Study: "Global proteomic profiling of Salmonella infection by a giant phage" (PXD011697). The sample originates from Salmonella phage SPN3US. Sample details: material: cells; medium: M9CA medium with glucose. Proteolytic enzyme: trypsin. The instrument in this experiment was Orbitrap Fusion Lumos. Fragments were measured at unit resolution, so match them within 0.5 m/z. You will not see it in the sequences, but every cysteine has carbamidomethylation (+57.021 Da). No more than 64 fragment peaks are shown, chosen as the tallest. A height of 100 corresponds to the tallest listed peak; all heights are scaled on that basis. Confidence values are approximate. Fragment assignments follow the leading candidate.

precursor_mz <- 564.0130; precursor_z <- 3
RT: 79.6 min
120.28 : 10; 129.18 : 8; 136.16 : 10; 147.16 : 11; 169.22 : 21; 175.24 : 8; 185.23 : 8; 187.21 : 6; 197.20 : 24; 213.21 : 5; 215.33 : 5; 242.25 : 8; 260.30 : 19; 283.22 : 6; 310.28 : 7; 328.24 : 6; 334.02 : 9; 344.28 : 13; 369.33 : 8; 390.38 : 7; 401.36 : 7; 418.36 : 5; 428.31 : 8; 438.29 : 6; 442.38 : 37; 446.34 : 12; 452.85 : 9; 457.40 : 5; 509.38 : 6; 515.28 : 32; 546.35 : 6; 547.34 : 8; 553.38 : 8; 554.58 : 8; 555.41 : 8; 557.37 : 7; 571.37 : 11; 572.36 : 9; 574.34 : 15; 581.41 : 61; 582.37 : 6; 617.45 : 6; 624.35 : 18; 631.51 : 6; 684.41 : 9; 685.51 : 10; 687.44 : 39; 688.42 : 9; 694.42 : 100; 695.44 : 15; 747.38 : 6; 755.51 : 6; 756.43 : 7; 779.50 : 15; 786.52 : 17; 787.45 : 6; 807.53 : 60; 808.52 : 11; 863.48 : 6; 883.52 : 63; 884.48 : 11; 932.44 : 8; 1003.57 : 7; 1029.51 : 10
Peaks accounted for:
694.42 → b6
883.52 → y8
581.41 → b5
807.53 → b7
687.44 → y6
442.38 → y8++
260.30 → y2
786.52 → y7
574.34 → y5
695.44 → b6 isotope
344.28 → y6++
446.34 → y4
808.52 → b7 isotope
884.48 → y8 isotope
147.16 → y1
688.42 → y6 isotope
452.85 → b8++
242.25 → y2-H2O
185.23 → a2 or b3++
555.41 → y10++
428.31 → y4-H2O
553.38 → a5
369.33 → b3
129.18 → y1-H2O
1003.57 → b9
557.37 → y5-NH3
787.45 → y7 isotope
582.37 → b5 isotope
546.35 → y10-H2O++
213.21 → b2
Candidate sequences: {"VIRPDILPVIQADLK": "99%"}
PTMs: none
Elemental formula: C78H136N20O21
Error: -1.0 ppm
Backbone bonds with an ion: 11 of 14
Residues whose order the peaks leave open: V1-I2, P4-D5, A12-D13